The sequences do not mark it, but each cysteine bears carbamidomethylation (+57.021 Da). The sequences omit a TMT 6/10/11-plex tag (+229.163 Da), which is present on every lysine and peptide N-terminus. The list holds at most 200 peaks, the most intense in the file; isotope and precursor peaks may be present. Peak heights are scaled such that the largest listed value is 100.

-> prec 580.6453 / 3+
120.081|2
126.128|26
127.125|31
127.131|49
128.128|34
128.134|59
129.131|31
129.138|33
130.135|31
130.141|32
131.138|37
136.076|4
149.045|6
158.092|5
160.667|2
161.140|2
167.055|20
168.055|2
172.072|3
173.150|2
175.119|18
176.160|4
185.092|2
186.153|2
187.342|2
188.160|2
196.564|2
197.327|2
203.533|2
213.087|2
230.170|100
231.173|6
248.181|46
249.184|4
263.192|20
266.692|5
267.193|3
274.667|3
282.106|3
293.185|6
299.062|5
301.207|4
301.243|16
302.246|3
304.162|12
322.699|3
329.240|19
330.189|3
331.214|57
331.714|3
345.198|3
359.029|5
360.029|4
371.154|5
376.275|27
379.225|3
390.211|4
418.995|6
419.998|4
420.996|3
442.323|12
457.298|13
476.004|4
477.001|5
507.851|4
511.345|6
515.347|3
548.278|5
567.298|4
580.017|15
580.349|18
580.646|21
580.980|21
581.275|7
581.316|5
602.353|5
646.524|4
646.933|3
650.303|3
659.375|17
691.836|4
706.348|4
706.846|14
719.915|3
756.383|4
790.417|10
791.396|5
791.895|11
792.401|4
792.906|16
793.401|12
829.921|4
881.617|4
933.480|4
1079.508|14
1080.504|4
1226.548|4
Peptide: VLCGMSSDERK
Certainty: 0.99
Theoretical neutral mass: 1738.9112 Da
Intensity explained: 64%
Backbone bonds with an ion: 8 of 10
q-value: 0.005
Protein match: E3 ubiquitin-protein ligase HECTD1 (HECTD1, Q9ULT8)
Order not fixed by the main ion series: S6-D8
Peak annotations: y(1) = 376.275, y(2)^2+ = 266.692, y(3)^2+ = 331.214, y(10)^2+ = 706.348, b(1) = 329.240, b(2) = 442.323, b(3) = 602.353, b(4) = 659.375, b(5) = 790.417, b(8) = 1079.508, y(2)-NH3 = 515.347, y(3)-NH3^2+ = 322.699, y(6)-NH3 = 933.480, a(1) = 301.243, precursor^3+ = 580.646, intact tag = 230.170, tag reporter = 126.128, tag reporter = 127.125, tag reporter = 127.131, tag reporter = 128.128, tag reporter = 128.134, tag reporter = 129.131, tag reporter = 129.138, tag reporter = 130.135, tag reporter = 130.141, tag reporter = 131.138, intact tag isotope = 231.173, y(2)^2+ isotope = 267.193, a(1) isotope = 302.246, y(3)^2+ isotope = 331.714, precursor^3+ isotope = 580.980, precursor^3+ 2nd isotope = 581.316, b(8) isotope = 1080.504

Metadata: The sample material stems from Homo sapiens. Sample details: material: lung tissue; clinical group: never-smoker lung adenocarcinoma without EGFR or ALK alteration; extract: tryptic peptides, high-pH reversed-phase fraction, global proteome; fraction: 5. Enzyme used for proteolysis: trypsin. Acquisition details: instrument Q Exactive, fragmentation HCD.